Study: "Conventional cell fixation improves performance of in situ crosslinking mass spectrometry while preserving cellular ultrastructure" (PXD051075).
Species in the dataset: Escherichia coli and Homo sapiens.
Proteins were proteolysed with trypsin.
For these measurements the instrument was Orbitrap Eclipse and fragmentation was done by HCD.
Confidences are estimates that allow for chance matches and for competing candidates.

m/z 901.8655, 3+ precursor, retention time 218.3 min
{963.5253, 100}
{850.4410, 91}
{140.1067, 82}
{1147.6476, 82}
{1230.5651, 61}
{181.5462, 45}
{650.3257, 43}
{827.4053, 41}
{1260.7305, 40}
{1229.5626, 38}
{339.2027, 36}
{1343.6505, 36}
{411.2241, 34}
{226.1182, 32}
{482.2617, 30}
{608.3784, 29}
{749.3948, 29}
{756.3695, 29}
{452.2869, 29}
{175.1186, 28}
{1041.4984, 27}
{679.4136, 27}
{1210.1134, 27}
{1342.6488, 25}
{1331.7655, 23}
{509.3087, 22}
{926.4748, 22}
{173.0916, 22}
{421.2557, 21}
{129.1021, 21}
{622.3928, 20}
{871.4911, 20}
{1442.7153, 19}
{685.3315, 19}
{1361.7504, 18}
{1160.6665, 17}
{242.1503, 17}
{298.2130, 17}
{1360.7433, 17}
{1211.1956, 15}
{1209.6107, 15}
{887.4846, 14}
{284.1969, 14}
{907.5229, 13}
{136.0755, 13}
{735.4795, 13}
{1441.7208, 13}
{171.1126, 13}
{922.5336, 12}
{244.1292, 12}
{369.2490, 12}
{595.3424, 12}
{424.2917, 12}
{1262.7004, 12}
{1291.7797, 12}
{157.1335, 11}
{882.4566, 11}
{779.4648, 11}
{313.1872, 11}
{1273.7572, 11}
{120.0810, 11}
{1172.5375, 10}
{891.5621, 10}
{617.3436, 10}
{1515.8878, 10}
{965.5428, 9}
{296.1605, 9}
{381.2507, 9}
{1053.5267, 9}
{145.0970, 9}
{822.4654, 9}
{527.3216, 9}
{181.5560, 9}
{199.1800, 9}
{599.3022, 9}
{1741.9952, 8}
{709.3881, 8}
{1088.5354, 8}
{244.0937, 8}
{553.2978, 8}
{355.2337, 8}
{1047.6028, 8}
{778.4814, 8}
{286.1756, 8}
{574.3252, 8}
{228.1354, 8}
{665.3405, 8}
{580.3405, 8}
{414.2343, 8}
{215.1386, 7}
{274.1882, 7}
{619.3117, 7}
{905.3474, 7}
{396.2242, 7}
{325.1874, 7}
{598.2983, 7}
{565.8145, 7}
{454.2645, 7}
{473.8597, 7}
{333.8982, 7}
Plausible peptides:
#1 GLLPQLLGVAPEK(+56.03)AIK(+56.03)LTVNDFVR | moderate, 70%
#2 GLIPQLIGVAPEK(+56.03)AIK(+56.03)LTVNDFVR | very weak, 20%
The sequence fits with Ile and with Leu.
Observed mass: 2702.575 Da
Interpreted peaks, taking the likeliest candidate: y1+ at 175.12 | y2+ at 274.19 | y3+ at 421.26 | y5+ at 650.33 | y6+ at 749.39 | y7+ at 850.44 | y8+ at 963.53 | y8++ at 482.26 | y9+ at 1147.65 | y9++ at 574.33 | y10+ at 1260.73 | y11+ at 1331.77 | y12+ at 1515.89 | y14+ at 1742.00 | y14++ at 871.49 | b2+ at 171.11 | b3+ at 284.20 | b4+ at 381.25 | b5+ at 509.31 | b6+ at 622.39 | b7+ at 735.48 | b9+ at 891.56 | y9-NH3++ at 565.81 | int(GVA) at 228.14 | int(GVAP) at 325.19 | int(LPQ) at 339.20 | int(QLL) at 355.23 | int(K(+56.03)AI) at 369.25 | int(PEK(+56.03)) at 411.22 | int(LLPQ) at 452.29 | int(PEK(+56.03)AI) at 595.34 | int(PQLLGV) at 608.38 | int(PEK(+56.03)AIK(+56.03)) at 779.46 | immonium F at 120.08